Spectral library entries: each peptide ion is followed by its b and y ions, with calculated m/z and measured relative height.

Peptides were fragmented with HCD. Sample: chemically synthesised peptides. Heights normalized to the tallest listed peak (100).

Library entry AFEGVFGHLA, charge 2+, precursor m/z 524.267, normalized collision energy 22
829.420, 34 [y8]
700.378, 40 [y7]
651.314, 4 [b6]
643.356, 8 [y6]
544.288, 57 [y5]
504.245, 23 [b5]
488.748, 2 [y9++]
415.214, 7 [y8++]
405.177, 12 [b4]
397.219, 32 [y4]
348.155, 24 [b3]
340.198, 5 [y3]
219.113, 100 [b2]
203.139, 2 [y2]

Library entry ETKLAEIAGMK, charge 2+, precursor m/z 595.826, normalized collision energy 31
960.555, 16 [y9]
913.499, 4 [b9]
832.460, 80 [y8]
785.440, 1 [b7]
719.376, 100 [y7]
672.356, 2 [b6]
648.339, 26 [y6]
531.305, 13 [y10++]
519.296, 16 [y5]
480.781, 28 [y9++]
472.277, 15 [b4]
406.212, 24 [y4]
359.193, 4 [b3]
335.175, 20 [y3]
278.153, 6 [y2]
231.098, 3 [b2]
147.113, 21 [y1]

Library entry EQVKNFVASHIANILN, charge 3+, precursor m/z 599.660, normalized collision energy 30
845.452, 3 [b7]
832.960, 5 [b15++]
776.418, 63 [b14++]
746.383, 3 [b6]
719.875, 100 [b13++]
662.854, 16 [b12++]
627.336, 10 [b11++]
599.315, 21 [b5]
570.793, 13 [b10++]
357.177, 4 [b3]
258.108, 7 [b2]
246.145, 4 [y2]
133.061, 25 [y1]